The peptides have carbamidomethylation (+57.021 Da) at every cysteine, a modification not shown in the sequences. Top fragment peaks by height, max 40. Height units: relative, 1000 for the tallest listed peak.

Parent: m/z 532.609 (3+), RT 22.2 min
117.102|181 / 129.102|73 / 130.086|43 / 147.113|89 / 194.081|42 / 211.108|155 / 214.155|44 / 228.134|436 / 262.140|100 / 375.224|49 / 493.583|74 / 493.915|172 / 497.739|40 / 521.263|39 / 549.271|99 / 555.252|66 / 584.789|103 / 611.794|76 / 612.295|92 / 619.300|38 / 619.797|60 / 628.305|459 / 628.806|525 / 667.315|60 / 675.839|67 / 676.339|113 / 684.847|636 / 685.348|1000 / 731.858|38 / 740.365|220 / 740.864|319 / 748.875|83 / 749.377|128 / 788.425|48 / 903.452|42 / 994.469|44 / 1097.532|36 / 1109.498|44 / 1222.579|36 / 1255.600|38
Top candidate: VQISAGHDREQLDK (confidence 0.99)
Chemical formula: C66H110N22O24
Theoretical neutral mass: 1594.8063 Da
Share of listed intensity explained: 83%
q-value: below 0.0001
From protein: 2-amino-3-ketobutyrate coenzyme A ligase (kbl, A0A2G9II59)
Organism: Prevotella intermedia
Residues the ladder does not order: G6-H7, R9-Q11
Identified fragments:
147.113,y1 +K
262.140,y2 +D
375.224,y3 +L
788.425,y6 +REQ
903.452,y7 +D
1097.532,y9 +GH
549.271,y9++
584.789,y10++ +A
1255.600,y11 +S
628.305,y11++
684.847,y12++ +I
748.875,y13++ +Q
228.134,b2 +VQ
129.102,y1-H2O
130.086,y1-NH3
619.300,y11-H2O++
619.797,y11-NH3++
675.839,y12-H2O++
740.365,y13-NH3++
211.108,b2-NH3
676.339,b7-NH3
628.806,y11++ isotope
685.348,y12++ isotope
740.864,y13-NH3++ isotope
749.377,y13++ isotope

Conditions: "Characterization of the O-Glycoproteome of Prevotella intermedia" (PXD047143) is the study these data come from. The sample derives from Prevotella intermedia ATCC 25611 = DSM 20706. Conditions of this sample: strain: ATCC 25611. Proteins were cut into peptides with trypsin. Mass spectrometer: Orbitrap Fusion Lumos.